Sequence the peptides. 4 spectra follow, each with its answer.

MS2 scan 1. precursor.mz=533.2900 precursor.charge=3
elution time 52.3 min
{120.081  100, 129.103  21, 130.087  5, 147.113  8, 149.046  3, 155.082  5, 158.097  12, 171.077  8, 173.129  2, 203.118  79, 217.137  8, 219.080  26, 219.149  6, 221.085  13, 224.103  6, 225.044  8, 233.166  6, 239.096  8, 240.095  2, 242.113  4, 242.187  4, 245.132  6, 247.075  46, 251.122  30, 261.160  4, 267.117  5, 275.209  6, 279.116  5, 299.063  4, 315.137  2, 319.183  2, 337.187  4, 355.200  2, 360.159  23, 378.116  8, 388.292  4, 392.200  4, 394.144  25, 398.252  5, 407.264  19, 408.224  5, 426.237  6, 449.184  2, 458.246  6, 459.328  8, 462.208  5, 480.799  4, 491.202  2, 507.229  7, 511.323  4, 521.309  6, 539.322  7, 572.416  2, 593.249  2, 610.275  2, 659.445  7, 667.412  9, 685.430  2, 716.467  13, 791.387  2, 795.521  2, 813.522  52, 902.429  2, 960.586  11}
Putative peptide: FMDMLFPGSIALKK (very high, 99%)
Annotated peaks:
147.11  y1
275.21  y2
388.29  y3
459.33  y4
572.42  y5
659.45  y6
716.47  y7
813.52  y8
407.26  y8(2+)
960.59  y9
480.80  y9(2+)
279.12  b2
394.14  b3
129.10  y1-H2O
130.09  y1-NH3
251.12  a2
155.08  int PG
217.14  int ML-CO
219.08  int MD-CO
224.10  int PGS-H2O
233.17  int LF-CO
242.11  int PGS
242.19  int LK
245.13  int ML
247.08  int MD
261.16  int LF
355.20  int PGSI
360.16  int DML
378.12  int MDM
392.20  int MLF
426.24  int PGSIA
491.20  int MDML
507.23  int DMLF
539.32  int PGSIAL
120.08  imm(F)

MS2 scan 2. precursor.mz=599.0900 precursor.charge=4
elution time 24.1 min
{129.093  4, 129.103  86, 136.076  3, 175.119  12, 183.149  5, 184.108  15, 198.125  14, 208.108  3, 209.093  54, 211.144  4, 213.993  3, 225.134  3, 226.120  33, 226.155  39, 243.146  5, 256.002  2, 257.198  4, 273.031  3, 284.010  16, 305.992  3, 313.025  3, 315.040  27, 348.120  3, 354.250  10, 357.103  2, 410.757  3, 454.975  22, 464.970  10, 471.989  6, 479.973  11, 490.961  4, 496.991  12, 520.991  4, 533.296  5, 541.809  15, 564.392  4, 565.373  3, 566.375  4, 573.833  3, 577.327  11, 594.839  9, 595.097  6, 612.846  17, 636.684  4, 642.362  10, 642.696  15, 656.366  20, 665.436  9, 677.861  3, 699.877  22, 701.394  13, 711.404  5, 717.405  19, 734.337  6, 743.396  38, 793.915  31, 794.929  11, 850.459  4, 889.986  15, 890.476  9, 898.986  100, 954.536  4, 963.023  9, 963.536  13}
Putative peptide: NKPKKPLTSSSAAPQRPISTQR picked at isotope +1 (high, 85%)
Annotated peaks:
175.12  y1
701.39  y6
541.81  y9(2+)
577.33  y10(2+)
612.85  y11(2+)
656.37  y12(2+)
699.88  y13(2+)
743.40  y14(2+)
793.92  y15(2+)
850.46  y16(2+)
898.99  y17(2+)
963.02  y18(2+)
642.36  y18(3+)
717.41  y20(3+)
243.15  b2
533.30  y9-NH3(2+)
889.99  y17-H2O(2+)
890.48  y17-NH3(2+)
225.13  b2-H2O
226.12  b2-NH3
183.15  int PL-CO
211.14  int PL
226.16  int KP
257.20  int KK
354.25  int KPK
665.44  int PKKPLT
642.70  y18(3+) isotope

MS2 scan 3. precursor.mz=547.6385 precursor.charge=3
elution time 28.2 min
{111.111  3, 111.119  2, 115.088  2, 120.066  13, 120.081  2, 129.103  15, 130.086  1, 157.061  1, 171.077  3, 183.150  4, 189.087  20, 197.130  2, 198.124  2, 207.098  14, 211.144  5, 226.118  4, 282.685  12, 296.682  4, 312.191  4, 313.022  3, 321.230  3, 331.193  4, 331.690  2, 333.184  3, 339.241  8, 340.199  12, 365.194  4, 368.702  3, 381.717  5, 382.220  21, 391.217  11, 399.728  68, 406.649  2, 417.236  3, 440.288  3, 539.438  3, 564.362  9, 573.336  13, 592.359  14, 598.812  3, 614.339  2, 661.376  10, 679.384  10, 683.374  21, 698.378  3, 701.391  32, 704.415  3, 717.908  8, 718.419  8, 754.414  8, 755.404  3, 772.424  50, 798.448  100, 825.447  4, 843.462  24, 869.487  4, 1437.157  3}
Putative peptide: KPLTSSSAAPQRPIST (very high, 99%)
Annotated peaks:
120.07  y1
207.10  y2
417.24  y4
573.34  y5
798.45  y7
399.73  y7(2+)
869.49  y8
339.24  b3
440.29  b4
701.39  b7
772.42  b8
843.46  b9
661.38  b13(2+)
717.91  b14(2+)
189.09  y2-H2O
391.22  y7-NH3(2+)
321.23  b3-H2O
683.37  b7-H2O
754.41  b8-H2O
755.40  b8-NH3
825.45  b9-H2O
183.15  int PL-CO
198.12  int PQ-CO
211.14  int PL
226.12  int PQ
312.19  int PLT
382.22  int PQR
592.36  int PQRPI

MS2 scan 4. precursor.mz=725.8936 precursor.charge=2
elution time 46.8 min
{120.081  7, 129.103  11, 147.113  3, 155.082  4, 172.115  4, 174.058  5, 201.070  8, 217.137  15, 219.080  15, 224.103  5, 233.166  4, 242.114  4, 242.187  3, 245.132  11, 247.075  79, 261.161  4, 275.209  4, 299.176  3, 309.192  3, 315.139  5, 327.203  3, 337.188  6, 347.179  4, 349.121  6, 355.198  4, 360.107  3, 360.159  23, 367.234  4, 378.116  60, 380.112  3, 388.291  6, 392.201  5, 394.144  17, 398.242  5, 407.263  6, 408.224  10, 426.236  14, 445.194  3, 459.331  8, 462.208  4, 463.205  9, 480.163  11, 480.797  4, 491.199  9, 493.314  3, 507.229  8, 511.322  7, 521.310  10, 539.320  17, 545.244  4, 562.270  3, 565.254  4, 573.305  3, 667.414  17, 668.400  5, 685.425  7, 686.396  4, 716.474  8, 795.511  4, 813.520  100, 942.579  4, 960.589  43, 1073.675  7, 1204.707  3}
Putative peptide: MDMLFPGSIALKK (very high, 99%)
Annotated peaks:
147.11  y1
275.21  y2
388.29  y3
459.33  y4
716.47  y7
813.52  y8
407.26  y8(2+)
960.59  y9
480.80  y9(2+)
1073.68  y10
1204.71  y11
247.08  b2
378.12  b3
491.20  b4
129.10  y1-H2O
795.51  y8-H2O
942.58  y9-H2O
360.11  b3-H2O
219.08  a2
463.21  a4
155.08  int PG
217.14  int ML-CO
224.10  int PGS-H2O
233.17  int LF-CO
242.11  int PGS
242.19  int LK
245.13  int ML
261.16  int LF
355.20  int PGSI
360.16  int DML
392.20  int MLF
426.24  int PGSIA
507.23  int DMLF
539.32  int PGSIAL
120.08  imm(F)

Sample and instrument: The sample was obtained from Homo sapiens. For these spectra the fragmentation method was HCD.